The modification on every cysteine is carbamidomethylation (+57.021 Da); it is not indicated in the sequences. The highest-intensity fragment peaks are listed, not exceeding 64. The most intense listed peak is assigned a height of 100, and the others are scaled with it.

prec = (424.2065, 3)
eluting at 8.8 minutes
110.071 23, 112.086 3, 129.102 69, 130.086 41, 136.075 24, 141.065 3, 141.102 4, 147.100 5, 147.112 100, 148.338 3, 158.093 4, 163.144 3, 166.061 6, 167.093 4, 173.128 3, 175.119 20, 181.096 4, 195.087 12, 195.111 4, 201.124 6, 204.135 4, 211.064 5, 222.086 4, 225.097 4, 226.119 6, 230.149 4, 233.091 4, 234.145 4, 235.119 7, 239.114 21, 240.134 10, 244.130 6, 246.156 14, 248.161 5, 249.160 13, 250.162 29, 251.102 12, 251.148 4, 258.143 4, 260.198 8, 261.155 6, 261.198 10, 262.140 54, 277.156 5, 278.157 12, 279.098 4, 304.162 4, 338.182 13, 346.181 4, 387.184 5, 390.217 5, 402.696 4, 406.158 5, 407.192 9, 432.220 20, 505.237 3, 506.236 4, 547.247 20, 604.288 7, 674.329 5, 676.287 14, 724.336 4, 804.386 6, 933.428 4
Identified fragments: 110.071 (Imm-H), 239.114 (b2), 432.220 (y4), 175.119 (y1), 547.247 (y5), 246.156 (y2), 676.287 (y6), 338.182 (b3), 804.386 (y7), 387.184 (EKE internal), 933.428 (y8), 158.093 (y1-NH3), 402.696 (y7++), 112.086 (Imm-R-NH3)
First choice: THVEKEDGEAR
Conf.: 0.99
PTMs: none | Molecular formula: C51H83N17O21 | Theoretical neutral mass: 1269.5949 Da | Mass error: +2.1 ppm | Share of listed intensity explained: 23% | Protein: SNW domain-containing protein 1 (SNW1, Q13573) | Location: 340-350 | Order taken from the database: T1-H2, G8-E9

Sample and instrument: Sample from Homo sapiens. Sample conditions: strain: HEK293T; material: cells; genotype: control vector; treatment: control (empty vector); extract: anti-Flag immunoprecipitation. The peptides result from digestion with trypsin. Instrument: Orbitrap Fusion Lumos; fragmentation: HCD.